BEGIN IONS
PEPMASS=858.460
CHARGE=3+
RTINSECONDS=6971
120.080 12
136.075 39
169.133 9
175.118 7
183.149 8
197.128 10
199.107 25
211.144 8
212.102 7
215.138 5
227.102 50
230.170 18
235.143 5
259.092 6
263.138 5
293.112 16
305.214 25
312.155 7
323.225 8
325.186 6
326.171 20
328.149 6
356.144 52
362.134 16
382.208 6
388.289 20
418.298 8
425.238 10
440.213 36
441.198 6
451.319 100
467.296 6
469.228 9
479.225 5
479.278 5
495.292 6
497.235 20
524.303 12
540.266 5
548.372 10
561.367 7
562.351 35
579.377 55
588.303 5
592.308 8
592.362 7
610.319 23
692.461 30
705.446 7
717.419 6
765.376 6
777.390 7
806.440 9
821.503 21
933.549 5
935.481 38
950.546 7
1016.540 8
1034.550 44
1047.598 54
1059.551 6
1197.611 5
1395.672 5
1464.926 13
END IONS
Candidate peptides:
1. LGPGGLDPVEVYESLPEELQK[TMTpro] (confidence 99%)
Mods: a TMTpro tag on K21; Calculated mass: 2572.3597 Da; Explained intensity: 81%; Backbone bonds with an ion: 14 of 20; From protein: Hsp90 co-chaperone Cdc37 (Cdc37, Q61081); Residues: 288-308; Order not shown by the fragments: L1-G4, P8-V9, E13-L15
Annotation: y1 451.319; y2 579.377; y6 1047.598; internal PEE 356.144; internal PE 227.102; b11 1034.550; imm Y 136.075; b10 935.481; internal PGGLD 440.213; y2-NH3 562.351; y3 692.461; internal PE-CO 199.107; whole tag 305.214; b7 610.319; y4 821.503; internal LDP 326.171; internal YE 293.112; y6++ 524.303; internal LDPV 425.238; internal PV 197.128; b9 806.440; internal LPEE 469.228; internal PV-CO 169.133; internal LP 211.144; b7-H2O 592.308; b11-H2O 1016.540; internal LP-CO 183.149; y5 950.546; y2-H2O 561.367; internal DPV 312.155; internal GPG 212.102; b5 382.208; a6 467.296; b4 325.186; b6 495.292; internal EE 259.092; internal DPVE 441.198; b12 1197.611; internal PVEVY 588.303; internal VY 263.138; b14-H2O 1395.672; internal VY-CO 235.143

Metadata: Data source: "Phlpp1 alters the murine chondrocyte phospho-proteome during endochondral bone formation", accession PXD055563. Biological source: Mus musculus. Sample conditions: material: chondrocytes; extract: total protein (unenriched); fraction: 04. enzyme=trypsin. Spectra from Orbitrap Fusion Lumos.